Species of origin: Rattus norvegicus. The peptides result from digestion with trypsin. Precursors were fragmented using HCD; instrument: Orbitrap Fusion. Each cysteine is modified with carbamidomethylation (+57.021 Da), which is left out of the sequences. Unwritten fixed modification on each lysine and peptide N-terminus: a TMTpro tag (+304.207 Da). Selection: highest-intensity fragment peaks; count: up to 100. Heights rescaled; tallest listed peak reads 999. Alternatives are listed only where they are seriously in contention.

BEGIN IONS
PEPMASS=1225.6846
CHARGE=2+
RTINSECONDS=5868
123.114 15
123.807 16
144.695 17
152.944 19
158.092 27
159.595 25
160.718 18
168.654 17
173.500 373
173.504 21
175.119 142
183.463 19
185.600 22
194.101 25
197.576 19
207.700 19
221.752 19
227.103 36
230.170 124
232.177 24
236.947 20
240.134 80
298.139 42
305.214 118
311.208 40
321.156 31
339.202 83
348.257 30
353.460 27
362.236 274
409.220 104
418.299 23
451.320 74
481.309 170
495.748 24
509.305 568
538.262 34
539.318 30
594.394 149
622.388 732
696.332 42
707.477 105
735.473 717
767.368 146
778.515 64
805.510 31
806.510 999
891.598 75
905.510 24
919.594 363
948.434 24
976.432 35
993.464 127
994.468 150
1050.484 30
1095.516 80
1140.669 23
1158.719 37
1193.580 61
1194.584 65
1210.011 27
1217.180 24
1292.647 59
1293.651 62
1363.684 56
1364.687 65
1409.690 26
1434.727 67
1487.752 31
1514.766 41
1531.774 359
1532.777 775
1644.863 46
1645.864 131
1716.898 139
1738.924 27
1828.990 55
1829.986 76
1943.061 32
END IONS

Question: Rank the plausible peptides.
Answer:
  GFLLALPAAVVTPEAASEAYR (confidence 99%)

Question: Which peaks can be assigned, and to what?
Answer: y1-17 at 158.092; y1 at 175.119; PE internal at 227.103; PAA internal at 240.134; PEA internal at 298.139; tag ion at 305.214; y2-17 at 321.156; PAAV internal at 339.202; b1 at 362.236; y3 at 409.220; a2 at 481.309; b2 at 509.305; y4 at 538.262; PAAVVT internal at 539.318; a3 at 594.394; b3 at 622.388; y6 at 696.332; a4 at 707.477; b4 at 735.473; y7 at 767.368; a5 at 778.515; b5 at 806.510; a6 at 891.598; b6 at 919.594; y9-17 at 976.432; y9 at 993.464; y9 isotope at 994.468; b9 at 1158.719; y11 at 1193.580; y11 isotope at 1194.584; parent-17^2+ at 1217.180; y12 at 1292.647; y12 isotope at 1293.651; y13 at 1363.684; y13 isotope at 1364.687; y14 at 1434.727; y15 at 1531.774; y16 at 1644.863; y18 at 1828.990; y18 isotope at 1829.986